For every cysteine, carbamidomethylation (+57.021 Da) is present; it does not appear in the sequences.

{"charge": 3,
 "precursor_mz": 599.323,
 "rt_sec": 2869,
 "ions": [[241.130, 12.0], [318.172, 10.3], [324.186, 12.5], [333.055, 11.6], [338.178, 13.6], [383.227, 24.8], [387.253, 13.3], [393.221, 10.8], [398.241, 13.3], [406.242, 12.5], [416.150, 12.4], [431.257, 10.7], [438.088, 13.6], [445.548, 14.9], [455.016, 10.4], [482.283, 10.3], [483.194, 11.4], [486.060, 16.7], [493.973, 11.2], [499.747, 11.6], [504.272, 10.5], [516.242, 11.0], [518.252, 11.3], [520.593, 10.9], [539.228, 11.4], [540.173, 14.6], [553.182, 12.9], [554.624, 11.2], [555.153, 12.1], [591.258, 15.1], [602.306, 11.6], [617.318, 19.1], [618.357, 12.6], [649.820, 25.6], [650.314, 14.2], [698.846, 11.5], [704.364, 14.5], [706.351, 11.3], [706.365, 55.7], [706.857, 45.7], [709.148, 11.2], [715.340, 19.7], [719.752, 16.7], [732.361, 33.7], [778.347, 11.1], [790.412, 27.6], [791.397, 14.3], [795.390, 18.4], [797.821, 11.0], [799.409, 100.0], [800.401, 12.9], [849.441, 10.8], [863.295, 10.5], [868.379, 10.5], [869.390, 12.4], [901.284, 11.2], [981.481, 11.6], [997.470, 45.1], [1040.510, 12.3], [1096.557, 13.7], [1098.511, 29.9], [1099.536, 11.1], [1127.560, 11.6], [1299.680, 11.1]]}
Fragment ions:
318.172 → y3 +NGK
431.257 → y4 +L
732.361 → y6 +DW
997.470 → y8 +HQ
1098.511 → y9 +T
649.820 → y11^2+ +TV
706.365 → y12^2+ +L
799.409 → y14^2+ +SV
715.340 → y6-NH3
790.412 → y14-H2O^2+
338.178 → VTH internal
Possible sequences:
1. VVSVLTVTHQDWLNGK [0.99]
Modified residues: none
Calculated monoisotopic mass: 1794.9628 Da
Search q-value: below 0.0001
Order not fixed by the main ion series: S3-V4, T6-V7, H9-Q10, D11-W12, N14-K16

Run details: Recorded for this sample: organism: Macaca fascicularis; material: sperm. The peptides come from proteins digested with trypsin. Run on timsTOF Pro.